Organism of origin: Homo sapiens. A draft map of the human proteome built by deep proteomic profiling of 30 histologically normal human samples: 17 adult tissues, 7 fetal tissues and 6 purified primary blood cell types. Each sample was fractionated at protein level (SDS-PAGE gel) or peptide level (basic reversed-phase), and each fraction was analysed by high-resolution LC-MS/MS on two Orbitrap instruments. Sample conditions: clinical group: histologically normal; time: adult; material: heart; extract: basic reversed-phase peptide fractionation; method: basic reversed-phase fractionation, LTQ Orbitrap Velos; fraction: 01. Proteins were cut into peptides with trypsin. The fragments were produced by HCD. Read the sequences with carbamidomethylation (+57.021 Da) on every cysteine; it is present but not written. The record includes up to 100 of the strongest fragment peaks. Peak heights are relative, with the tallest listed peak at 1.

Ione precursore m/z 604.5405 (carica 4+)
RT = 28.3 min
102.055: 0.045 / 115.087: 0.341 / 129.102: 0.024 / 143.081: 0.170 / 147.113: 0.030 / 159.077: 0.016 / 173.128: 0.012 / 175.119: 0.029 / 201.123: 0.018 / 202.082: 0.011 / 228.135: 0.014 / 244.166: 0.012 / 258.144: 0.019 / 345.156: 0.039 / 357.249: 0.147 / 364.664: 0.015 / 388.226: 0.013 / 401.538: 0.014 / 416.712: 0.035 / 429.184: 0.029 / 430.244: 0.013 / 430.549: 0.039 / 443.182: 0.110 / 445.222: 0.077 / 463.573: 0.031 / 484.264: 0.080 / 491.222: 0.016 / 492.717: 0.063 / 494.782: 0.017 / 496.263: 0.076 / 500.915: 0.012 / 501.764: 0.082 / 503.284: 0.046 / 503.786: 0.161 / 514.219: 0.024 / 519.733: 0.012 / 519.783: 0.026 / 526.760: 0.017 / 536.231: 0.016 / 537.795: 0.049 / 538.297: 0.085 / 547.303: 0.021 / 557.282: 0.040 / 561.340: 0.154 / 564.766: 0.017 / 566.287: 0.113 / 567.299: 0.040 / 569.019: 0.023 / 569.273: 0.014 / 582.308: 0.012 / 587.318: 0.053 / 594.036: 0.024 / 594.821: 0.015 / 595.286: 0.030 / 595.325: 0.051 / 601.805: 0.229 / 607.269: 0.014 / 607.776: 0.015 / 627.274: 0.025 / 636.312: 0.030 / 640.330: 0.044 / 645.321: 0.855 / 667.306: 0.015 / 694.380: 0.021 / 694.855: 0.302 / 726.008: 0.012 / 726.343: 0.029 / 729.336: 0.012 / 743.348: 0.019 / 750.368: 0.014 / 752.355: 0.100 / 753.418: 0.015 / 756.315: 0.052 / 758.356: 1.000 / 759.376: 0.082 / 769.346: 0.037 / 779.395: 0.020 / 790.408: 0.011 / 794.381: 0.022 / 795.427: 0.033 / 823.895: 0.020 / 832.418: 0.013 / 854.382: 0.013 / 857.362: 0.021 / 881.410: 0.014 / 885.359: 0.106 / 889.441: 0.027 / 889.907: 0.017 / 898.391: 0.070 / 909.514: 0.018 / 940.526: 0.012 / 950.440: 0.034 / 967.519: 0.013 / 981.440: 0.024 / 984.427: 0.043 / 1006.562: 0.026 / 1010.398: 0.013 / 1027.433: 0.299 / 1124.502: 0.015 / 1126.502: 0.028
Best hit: [Carbamyl]-VPREEDEEVSAELGHQAPSHR
Confidence in the match: 99%
Calculated mass: 2414.1211 Da | Mass error: +4.9 ppm | Observed mass: 2414.133 Da
Peak assignments: 102.06: imm E, 115.09: a1, 143.08: b1, 159.08: SA internal, 175.12: y1, 258.14: VSA internal, 401.54: y11+++, 416.71: y7++, 430.55: y12+++, 445.22: y8++, 463.57: y13+++, 496.26: y4, 501.76: y9++, 514.22: b8++, 557.28: y10-H2O++, 566.29: y10++, 567.30: y5, 569.02: y20++++, 569.27: y20++++ M+1, 601.81: y11++, 607.27: b10++, 627.27: PREED internal, 636.31: b5-H2O, 645.32: y12++, 694.86: y13++, 726.01: y19+++, 726.34: y19+++ M+1, 750.37: y14-H2O++, 756.32: PREEDE internal, 758.36: y20+++, 759.38: y14++, 769.35: b6, 823.90: y15++, 832.42: y7, 881.41: y16++, 889.44: y8, 898.39: b7, 1010.40: b8-NH3, 1027.43: b8, 1126.50: b9